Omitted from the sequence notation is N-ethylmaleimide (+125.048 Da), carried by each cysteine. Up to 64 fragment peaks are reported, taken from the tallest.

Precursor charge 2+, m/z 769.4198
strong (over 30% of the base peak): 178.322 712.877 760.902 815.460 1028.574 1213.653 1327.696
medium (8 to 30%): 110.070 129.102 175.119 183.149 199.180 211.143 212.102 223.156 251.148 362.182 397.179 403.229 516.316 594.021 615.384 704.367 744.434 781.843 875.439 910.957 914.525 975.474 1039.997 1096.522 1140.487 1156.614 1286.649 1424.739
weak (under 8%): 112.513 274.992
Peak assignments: y1 at 175.12 | y3 at 403.23 | y4 at 516.32 | y5 at 615.38 | y6 at 744.43 | y7 at 815.46 | y8 at 914.53 | y9 at 1028.57 | y10 at 1156.61 | y11 at 1213.65 | y12 at 1327.70 | y13 at 1424.74 | y13^2 at 712.88 | b2 at 211.14 | y13-NH3^2 at 704.37 | a2 at 183.15 | precursor-NH3^2 at 760.90 | internal PN at 212.10 | internal PNGQ at 397.18
Possible identities:
#1 LPNGQNVAEVLVER | 99%
Modified residues: none
Calculated mass: 1536.8260 Da
Mass error: -0.6 ppm
Neutral mass: 1536.825 Da

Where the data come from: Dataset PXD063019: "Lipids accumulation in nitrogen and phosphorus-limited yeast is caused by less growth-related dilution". The study's record names Yarrowia lipolytica and Rhodotorula toruloides. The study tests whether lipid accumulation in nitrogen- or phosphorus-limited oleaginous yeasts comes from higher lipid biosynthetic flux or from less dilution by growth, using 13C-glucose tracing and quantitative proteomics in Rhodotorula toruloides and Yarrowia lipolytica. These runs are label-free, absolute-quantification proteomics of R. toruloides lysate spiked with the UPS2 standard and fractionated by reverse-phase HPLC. Experimental condition: strain: IFO0880; material: cells; method: label-free data-dependent acquisition, Orbitrap Fusion Lumos. Digestion was done with trypsin. Fragmented by HCD.